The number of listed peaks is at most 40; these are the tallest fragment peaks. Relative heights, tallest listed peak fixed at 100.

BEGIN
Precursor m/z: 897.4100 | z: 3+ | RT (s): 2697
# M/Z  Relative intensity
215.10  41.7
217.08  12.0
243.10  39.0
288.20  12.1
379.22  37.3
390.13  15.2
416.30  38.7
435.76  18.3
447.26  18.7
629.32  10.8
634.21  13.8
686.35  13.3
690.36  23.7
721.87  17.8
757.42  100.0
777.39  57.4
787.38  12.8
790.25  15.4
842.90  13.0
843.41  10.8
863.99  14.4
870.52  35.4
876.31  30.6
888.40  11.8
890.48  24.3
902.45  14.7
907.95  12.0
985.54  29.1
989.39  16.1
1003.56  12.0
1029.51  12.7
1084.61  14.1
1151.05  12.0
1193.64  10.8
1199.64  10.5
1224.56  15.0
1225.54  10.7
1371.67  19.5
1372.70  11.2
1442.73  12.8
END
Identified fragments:
int DV: 215.10
y6++: 379.22
b3+: 390.13
y3+: 416.30
y7++: 435.76
b5+: 634.21
y12++: 686.35
y13++: 721.87
y6+: 757.42
y14++: 787.38
y15-NH3++: 842.90
y7+: 870.52
b7+: 876.31
y16++: 907.95
y8+: 985.54
b8+: 989.39
y9+: 1084.61
y20++: 1151.05
y10+: 1199.64
y12+: 1371.67
y13+: 1442.73
Best match: [Acetyl]-SEMDENQIQMAGDDVDLPEDLRK
Confidence in the match: 99%
Theoretical neutral mass: 2689.1847 Da
Share of listed intensity explained: 60%
Cleavages seen: 13 of 22
Protein: Complexin-4 (CPLX4, Q7Z7G2)
Position in protein: 86-108
Species: Homo sapiens
Order not shown by the fragments: S1-M3, D4-E5, N6-Q7, G12-D13, P18-D20, L21-K23

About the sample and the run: The sample under study is from Homo sapiens. For digestion, trypsin was used. The data were collected using HCD fragmentation.